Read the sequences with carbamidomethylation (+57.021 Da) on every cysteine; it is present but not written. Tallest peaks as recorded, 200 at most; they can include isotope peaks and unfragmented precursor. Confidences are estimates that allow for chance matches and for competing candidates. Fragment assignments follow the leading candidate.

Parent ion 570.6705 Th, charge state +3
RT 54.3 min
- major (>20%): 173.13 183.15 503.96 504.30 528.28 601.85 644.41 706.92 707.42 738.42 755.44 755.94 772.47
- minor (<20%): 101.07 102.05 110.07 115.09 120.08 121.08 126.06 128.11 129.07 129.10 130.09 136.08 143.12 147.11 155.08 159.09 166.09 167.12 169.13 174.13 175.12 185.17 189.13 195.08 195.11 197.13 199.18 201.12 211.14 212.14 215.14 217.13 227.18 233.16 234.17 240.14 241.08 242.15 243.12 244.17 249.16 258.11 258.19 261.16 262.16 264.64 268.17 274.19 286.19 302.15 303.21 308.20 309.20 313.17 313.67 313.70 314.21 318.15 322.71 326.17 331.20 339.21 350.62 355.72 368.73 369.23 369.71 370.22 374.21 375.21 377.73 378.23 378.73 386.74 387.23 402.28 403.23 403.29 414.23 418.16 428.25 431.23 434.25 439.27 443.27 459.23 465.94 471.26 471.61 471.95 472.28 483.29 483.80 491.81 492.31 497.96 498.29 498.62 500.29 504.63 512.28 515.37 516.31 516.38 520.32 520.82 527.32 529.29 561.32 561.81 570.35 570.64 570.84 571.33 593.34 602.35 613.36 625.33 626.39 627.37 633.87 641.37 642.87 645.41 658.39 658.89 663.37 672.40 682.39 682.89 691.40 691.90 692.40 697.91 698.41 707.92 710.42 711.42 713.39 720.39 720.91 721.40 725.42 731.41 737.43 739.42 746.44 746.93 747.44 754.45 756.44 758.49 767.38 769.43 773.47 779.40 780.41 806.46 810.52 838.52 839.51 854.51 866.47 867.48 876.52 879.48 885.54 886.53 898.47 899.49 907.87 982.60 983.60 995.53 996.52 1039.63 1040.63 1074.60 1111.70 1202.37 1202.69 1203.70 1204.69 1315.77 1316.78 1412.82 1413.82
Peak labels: 147.11: y1 +K | 303.21: y2 +R | 402.28: y3 +V | 515.37: y4 +L | 258.19: y4²⁺ | 644.41: y5 +E | 322.71: y5²⁺ | 772.47: y6 +Q | 386.74: y6²⁺ | 885.54: y7 +L | 982.60: y8 +P | 491.81: y8²⁺ | 1039.63: y9 +G | 520.32: y9²⁺ | 1202.69: y10 +Y | 601.85: y10²⁺ | 1315.77: y11 +I | 658.39: y11²⁺ | 1412.82: y12 +P | 706.92: y12²⁺ | 471.61: y12³⁺ | 755.44: y13²⁺ +P | 503.96: y13³⁺ | 201.12: b2 +SI | 129.10: y1-H2O | 130.09: y1-NH3 | 286.19: y2-NH3 | 626.39: y5-H2O | 313.70: y5-H2O²⁺ | 377.73: y6-H2O²⁺ | 378.23: y6-NH3²⁺ | 483.29: y8-NH3²⁺ | 593.34: y10-NH3²⁺ | 697.91: y12-H2O²⁺ | 698.41: y12-NH3²⁺ | 746.44: y13-H2O²⁺ | 746.93: y13-NH3²⁺ | 173.13: a2 | 155.08: internal-GP | 167.12: internal-PP-CO | 183.15: internal-IP-CO | 195.11: internal-PP | 211.14: internal-IP | 242.15: internal-LQ | 258.11: internal-QE | 268.17: internal-GPL | 308.20: internal-IPP | 318.15: internal-YGP | 339.21: internal-PLQ | 374.21: internal-PIY | 431.23: internal-PIYG | 471.26: internal-PPIY | 528.28: internal-PPIYG | 625.33: internal-PPIYGP | 641.37: internal-PIYGPL | 101.07: imm Q | 102.05: imm E | 136.08: imm Y | 174.13: a2 13C | 309.20: internal-IPP 13C | 314.21: y5-H2O²⁺ 13C | 375.21: internal-PIY 13C | 378.73: y6-NH3²⁺ 13C | 403.29: y3 13C | 471.95: y12³⁺ 13C | 504.30: y13³⁺ 13C | 504.63: y13³⁺ 13C2 | 520.82: y9²⁺ 13C | 529.29: internal-PPIYG 13C | 602.35: y10²⁺ 13C | 645.41: y5 13C | 658.89: y11²⁺ 13C | 707.42: y12²⁺ 13C | 707.92: y12²⁺ 13C2 | 747.44: y13-NH3²⁺ 13C | 755.94: y13²⁺ 13C | 756.44: y13²⁺ 13C2 | 773.47: y6 13C | 983.60: y8 13C | 1040.63: y9 13C | 1203.70: y10 13C | 1316.78: y11 13C | 1413.82: y12 13C
Matches:
1. SIPPIYGPLQELVRK 99%
Theoretical neutral mass: 1708.9876 Da
Explained intensity: 75%

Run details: The sample: run type: standard. Fragmentation technique: HCD. The peptides are synthetic standards.